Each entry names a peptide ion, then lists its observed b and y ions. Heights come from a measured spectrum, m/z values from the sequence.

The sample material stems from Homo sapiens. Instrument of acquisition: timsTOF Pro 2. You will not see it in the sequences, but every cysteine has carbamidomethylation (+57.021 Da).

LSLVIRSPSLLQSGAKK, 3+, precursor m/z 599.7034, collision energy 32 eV
201.12 [244] (b2);
275.21 [732] (y2);
314.21 [314] (b3);
366.22 [1000] (y7++);
385.25 [918] (b7++);
403.27 [698] (y4);
422.77 [663] (y8++);
433.78 [477] (b8++);
490.30 [616] (y5);
558.32 [465] (y11++);
618.36 [651] (y6);
636.38 [918] (y12++);
654.41 [593] (b12++);
682.46 [686] (b6);
692.92 [500] (y13++);
726.43 [616] (b14++);
731.44 [582] (y7);
742.45 [860] (y14++);
769.49 [604] (b7);
798.99 [244] (y15++);
842.51 [698] (y16++);
844.53 [500] (y8);
866.55 [128] (b8);
931.56 [372] (y9);
953.58 [372] (b9);
1028.61 [279] (y10);
1066.66 [233] (b10);
1179.75 [116] (b11);
1451.86 [151] (b14)

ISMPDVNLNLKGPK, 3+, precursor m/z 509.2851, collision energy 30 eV
301.19 [600] (y3);
429.28 [933] (y4);
442.27 [583] (y8++);
542.37 [167] (y5);
597.85 [167] (y11++);
656.41 [167] (y6);
663.37 [383] (y12++);
769.49 [833] (y7);
883.54 [1000] (y8);
982.60 [400] (y9);
1097.63 [417] (y10);
1194.68 [383] (y11)

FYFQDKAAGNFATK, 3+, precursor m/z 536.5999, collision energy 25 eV
311.14 [385] (b2);
466.27 [212] (y4);
637.33 [192] (y6);
649.33 [1000] (y12++);
708.37 [885] (y7);
779.40 [212] (y8);
907.50 [750] (y9)

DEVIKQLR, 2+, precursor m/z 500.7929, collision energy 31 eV
245.08 [441] (b2);
288.20 [338] (y2);
344.15 [323] (b3);
416.26 [74] (y3);
457.23 [154] (b4);
544.36 [1000] (y4);
657.44 [581] (y5);
756.51 [184] (y6)

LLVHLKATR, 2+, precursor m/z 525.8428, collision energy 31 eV
347.20 [56] (y3);
463.30 [317] (b4);
475.30 [1000] (y4);
588.38 [456] (y5);
725.44 [328] (y6);
824.51 [261] (y7);
937.59 [78] (y8)

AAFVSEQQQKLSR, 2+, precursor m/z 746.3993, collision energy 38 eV
290.15 [455] (b3);
375.24 [818] (y3);
503.33 [436] (y4);
605.29 [200] (b6);
887.51 [455] (y7);
1016.55 [400] (y8);
1103.58 [1000] (y9);
1202.65 [364] (y10);
1317.68 [218] (b12)

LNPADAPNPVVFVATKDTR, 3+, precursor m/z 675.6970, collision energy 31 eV
228.13 [299] (b2);
276.17 [115] (y2);
346.19 [575] (y6++);
391.19 [276] (y3);
396.22 [276] (b4);
469.26 [540] (y8++);
519.29 [506] (y4);
616.85 [414] (y11++);
620.34 [126] (y5);
679.34 [253] (b7);
691.37 [793] (y6);
722.40 [598] (y13++);
757.92 [149] (y14++);
790.44 [701] (y7);
815.43 [126] (y15++);
850.95 [115] (y16++);
899.48 [689] (y17++);
937.51 [437] (y8);
956.50 [1000] (y18++);
1036.58 [529] (y9);
1135.65 [126] (y10);
1232.70 [115] (y11);
1514.83 [506] (y14)

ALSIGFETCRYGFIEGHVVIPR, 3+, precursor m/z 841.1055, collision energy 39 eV
272.16 [475] (b3);
272.17 [775] (y2);
360.73 [987] (y6++);
389.24 [913] (y7++);
453.76 [450] (y8++);
484.32 [900] (y4);
510.30 [538] (y9++);
583.39 [137] (y5);
751.86 [625] (b13++);
777.47 [125] (y7);
851.95 [312] (y14++);
902.47 [337] (y15++);
906.52 [337] (y8);
966.99 [525] (y16++);
969.96 [312] (b17++);
1019.50 [275] (b18++);
1019.60 [125] (y9);
1040.53 [125] (y17++);
1069.03 [688] (b19++);
1069.04 [625] (y18++);
1125.57 [462] (b20++);
1125.58 [275] (y19++);
1166.67 [300] (y10);
1169.09 [1000] (y20++);
1386.75 [275] (y12)